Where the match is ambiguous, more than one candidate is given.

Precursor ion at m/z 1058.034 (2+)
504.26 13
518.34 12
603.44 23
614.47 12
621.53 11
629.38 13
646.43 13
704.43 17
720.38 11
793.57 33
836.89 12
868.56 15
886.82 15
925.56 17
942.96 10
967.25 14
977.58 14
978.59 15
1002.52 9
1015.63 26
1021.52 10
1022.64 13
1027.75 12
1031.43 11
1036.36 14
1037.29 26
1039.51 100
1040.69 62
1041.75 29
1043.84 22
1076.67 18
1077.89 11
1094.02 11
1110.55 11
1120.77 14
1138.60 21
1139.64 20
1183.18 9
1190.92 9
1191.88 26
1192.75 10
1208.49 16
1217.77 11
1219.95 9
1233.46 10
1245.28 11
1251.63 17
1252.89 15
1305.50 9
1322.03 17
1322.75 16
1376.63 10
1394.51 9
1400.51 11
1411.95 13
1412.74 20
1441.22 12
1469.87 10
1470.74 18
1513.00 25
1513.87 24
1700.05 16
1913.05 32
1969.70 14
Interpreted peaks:
ion	m/z
b4	504.26
y5	518.34
b5	603.44
y6-NH3	629.38
y6	646.43
b6	704.43
y7	793.57
b8	977.58
y9-H2O	1021.52
y9-NH3	1022.64
y9	1039.51
y9 13C	1040.69
b9	1076.67
y10	1138.60
b10	1191.88
b10 13C	1192.75
y11	1251.63
b11	1322.75
y12	1411.95
b12	1469.87
y13	1513.00
y13 13C	1513.87
Candidate peptides:
1. (cam)-VSLFVTC(cam)LVDMFQTNVGK [favoured, 75%]

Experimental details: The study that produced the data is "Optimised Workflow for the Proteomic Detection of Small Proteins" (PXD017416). Species sampled: Bacillus subtilis subsp. subtilis str. 168. Recorded for this sample: strain: 168 trp+; material: cells; extract: Lys-C digest; method: LTQ Orbitrap Elite, CID. The peptide ions were fragmented by CID. Low-resolution MS/MS; allow 0.5 m/z on fragment masses.